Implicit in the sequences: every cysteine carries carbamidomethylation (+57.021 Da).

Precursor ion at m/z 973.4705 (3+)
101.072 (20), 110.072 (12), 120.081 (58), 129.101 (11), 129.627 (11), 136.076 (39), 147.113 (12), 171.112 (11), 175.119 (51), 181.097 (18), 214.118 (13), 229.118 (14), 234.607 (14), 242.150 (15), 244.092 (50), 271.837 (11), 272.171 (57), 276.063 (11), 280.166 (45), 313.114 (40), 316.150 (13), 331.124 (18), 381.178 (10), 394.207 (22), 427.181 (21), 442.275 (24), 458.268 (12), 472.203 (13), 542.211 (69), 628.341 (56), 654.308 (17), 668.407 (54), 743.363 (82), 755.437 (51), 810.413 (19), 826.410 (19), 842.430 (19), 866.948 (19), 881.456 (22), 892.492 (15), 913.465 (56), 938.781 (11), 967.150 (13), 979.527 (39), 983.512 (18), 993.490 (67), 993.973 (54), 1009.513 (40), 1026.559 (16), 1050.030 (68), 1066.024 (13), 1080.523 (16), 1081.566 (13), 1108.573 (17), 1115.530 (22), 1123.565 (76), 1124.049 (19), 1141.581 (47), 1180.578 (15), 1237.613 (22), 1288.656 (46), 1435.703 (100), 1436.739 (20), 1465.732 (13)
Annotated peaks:
ion	m/z
y_1+	175.119
y_2+	272.171
y_4+	458.268
y_6+	668.407
y_7+	755.437
y_8+	892.492
y_9+	979.527
y_10+	1108.573
y_13+	1465.732
y_15++	826.410
y_18++	993.973
y_20++	1124.049
y_21++	1180.578
b_2+	244.092
b_3+	331.124
y_20-NH3++	1115.530
b_3-H2O+	313.114
b_4-NH3+	427.181
b_5-NH3+	542.211
b_6-H2O+	654.308
a_1+	101.072
internal LG	171.112
internal ID	229.118
internal DSI	316.150
H immonium	110.072
F immonium	120.081
Y immonium	136.076
Sequence: QDSIDLFLGN(deam)YSVDELESHSPLSVPR
Estimated probability: 0.60
Also possible: QDSIDLFLGNYSVDELESHSPLSVPR via the M+1 peak (confidence 0.30)
The extra dalton could be deamidation or an isotope peak.
Protein: Phosphatidylinositol-3-phosphatase SAC1 (SACM1L, Q9NTJ5)
Position in protein: 492-517
Species: Homo sapiens
Measured neutral mass: 2917.390 Da

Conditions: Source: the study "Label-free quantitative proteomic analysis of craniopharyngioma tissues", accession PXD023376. The origin of the sample is Homo sapiens. The protease here was trypsin. The measurements used Q Exactive Plus as the mass spectrometer and HCD for fragmentation.